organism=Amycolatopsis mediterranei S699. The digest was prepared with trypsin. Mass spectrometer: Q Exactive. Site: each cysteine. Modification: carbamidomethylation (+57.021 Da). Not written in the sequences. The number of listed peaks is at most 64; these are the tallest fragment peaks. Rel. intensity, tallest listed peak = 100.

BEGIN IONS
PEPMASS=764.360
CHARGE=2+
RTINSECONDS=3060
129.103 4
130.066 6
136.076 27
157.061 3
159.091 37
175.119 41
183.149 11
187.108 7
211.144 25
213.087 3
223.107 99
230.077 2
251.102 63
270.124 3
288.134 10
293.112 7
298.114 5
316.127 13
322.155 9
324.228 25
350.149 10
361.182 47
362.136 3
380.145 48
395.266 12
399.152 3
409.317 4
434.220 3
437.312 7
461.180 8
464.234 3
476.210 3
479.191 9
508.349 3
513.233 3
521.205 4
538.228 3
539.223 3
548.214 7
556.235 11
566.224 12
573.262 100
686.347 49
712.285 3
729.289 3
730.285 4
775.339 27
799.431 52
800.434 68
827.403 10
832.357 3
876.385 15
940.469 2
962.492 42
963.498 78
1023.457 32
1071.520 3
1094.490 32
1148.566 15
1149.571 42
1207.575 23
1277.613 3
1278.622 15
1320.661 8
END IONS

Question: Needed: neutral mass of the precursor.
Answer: It comes to 1526.705 Da, via (m/z − 1.00728) × 2.

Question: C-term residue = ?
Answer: R (arginine).

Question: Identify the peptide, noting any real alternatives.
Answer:
1) SYEWYLLPDADR [confident]

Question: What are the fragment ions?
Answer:
- y5, 573.262
- a2, 223.107
- b2, 251.102
- y7, 799.431
- y6, 686.347
- b3, 380.145
- y3, 361.182
- y8, 962.492
- y1, 175.119
- immonium W, 159.091
- immonium Y, 136.076
- internal LLP, 324.228
- internal LP, 211.144
- y9, 1148.566
- internal EW, 316.127
- b4, 566.224
- y5-NH3, 556.235
- internal LP-CO, 183.149
- internal EW-CO, 288.134
- internal WY, 350.149
- internal WY-CO, 322.155
- internal YEW, 479.191
- internal YEW-H2O, 461.180
- b4-H2O, 548.214
- internal YE, 293.112
- y4, 476.210
- internal PD, 213.087
- internal PDAD, 399.152
- b5, 729.289
- b3-H2O, 362.136
- y10, 1277.613
- a4, 538.228

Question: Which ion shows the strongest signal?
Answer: The identity of the m/z 573.262 peak is y5: the last 5 residues (PDADR), charge 1+.

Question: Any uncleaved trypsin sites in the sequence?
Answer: None were missed.